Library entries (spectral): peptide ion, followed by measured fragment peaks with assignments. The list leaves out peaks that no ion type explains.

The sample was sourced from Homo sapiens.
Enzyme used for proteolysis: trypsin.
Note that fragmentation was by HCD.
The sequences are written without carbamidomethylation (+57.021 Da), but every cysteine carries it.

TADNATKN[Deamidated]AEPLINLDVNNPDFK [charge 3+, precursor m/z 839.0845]
    {120.080, 18} <imm F>
    {129.102, 18} <y1-H2O>
    {145.097, 58} <a2>
    {147.113, 13} <y1>
    {173.092, 38} <b2>
    {183.149, 34} <internal PL-CO>
    {200.140, 34} <internal IN-CO>
    {201.123, 14} <internal LD-CO>
    {211.144, 30} <internal PL>
    {213.088, 11} <internal PD>
    {227.102, 14} <internal EP>
    {228.134, 34} <internal IN>
    {229.094, 10} <internal NN>
    {229.118, 22} <internal LD>
    {230.078, 10} <internal DN>
    {288.119, 15} <b3>
    {294.181, 46} <y2>
    {324.228, 11} <internal PLI>
    {343.161, 19} <b7-NH3^2>
    {360.157, 10} <internal PDF>
    {392.182, 12} <y3-NH3>
    {402.163, 12} <b4>
    {409.208, 10} <y3>
    {438.270, 17} <internal PLIN>
    {444.210, 14} <internal KN[Deamidated]AE>
    {473.197, 17} <b5>
    {488.250, 11} <y4-H2O>
    {506.261, 100} <y4>
    {557.755, 28} <b11^2>
    {603.276, 12} <y5-NH3>
    {620.305, 25} <y5>
    {717.317, 11} <y6-NH3>
    {734.348, 42} <y6>
    {817.364, 16} <b8>
    {833.417, 34} <y7>
    {888.408, 23} <b9>
    {948.442, 75} <y8>
    {1000.417, 14} <b10-NH3>
    {1017.447, 60} <b10>
    {1061.526, 32} <y9>
    {1175.570, 77} <y10>
    {1209.567, 14} <b12-H2O>
    {1227.583, 45} <b12>
    {1288.654, 16} <y11>
How sure: 0.98